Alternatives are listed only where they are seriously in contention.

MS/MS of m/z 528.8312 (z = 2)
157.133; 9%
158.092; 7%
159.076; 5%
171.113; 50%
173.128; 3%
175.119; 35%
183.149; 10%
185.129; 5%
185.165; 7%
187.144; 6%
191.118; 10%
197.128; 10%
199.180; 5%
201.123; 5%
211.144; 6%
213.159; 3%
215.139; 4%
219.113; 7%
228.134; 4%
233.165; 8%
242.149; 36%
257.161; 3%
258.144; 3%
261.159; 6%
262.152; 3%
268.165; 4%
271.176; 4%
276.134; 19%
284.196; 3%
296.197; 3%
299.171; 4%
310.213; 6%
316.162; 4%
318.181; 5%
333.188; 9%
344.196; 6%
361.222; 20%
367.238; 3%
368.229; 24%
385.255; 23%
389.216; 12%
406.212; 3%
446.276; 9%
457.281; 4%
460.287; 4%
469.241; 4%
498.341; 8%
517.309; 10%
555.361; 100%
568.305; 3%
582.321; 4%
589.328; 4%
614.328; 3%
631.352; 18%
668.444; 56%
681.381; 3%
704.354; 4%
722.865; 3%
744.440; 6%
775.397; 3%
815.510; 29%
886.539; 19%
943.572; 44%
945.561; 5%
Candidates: {"IGAFLGLPIR": "near certain, 99%"}
Modified residues: none | Molecular formula: C51H85N13O11 | Calculated monoisotopic mass: 1055.6492 Da | Mass error: -1.2 ppm | Explained intensity: 70% | Order not shown by the fragments: P8-I9
Fragment matches:
158.09 y1-NH3
171.11 b2
175.12 y1
183.15 internal-LP-CO
191.12 internal-AF-CO
211.14 internal-LP
219.11 internal-AF
233.17 internal-FL-CO
242.15 b3
261.16 internal-FL
268.17 internal-GLP
271.18 y2-NH3
276.13 internal-GAF
284.20 internal-LGL
318.18 internal-FLG
361.22 a4
368.23 y3-NH3
385.26 y3
389.22 b4
498.34 y4
555.36 y5
668.44 y6
815.51 y7
943.57 y9

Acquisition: The study's record names Alteromonas macleodii and Ruegeria pomeroyi DSS-3. Proteins were digested with trypsin. Note that the instrument was Orbitrap Fusion.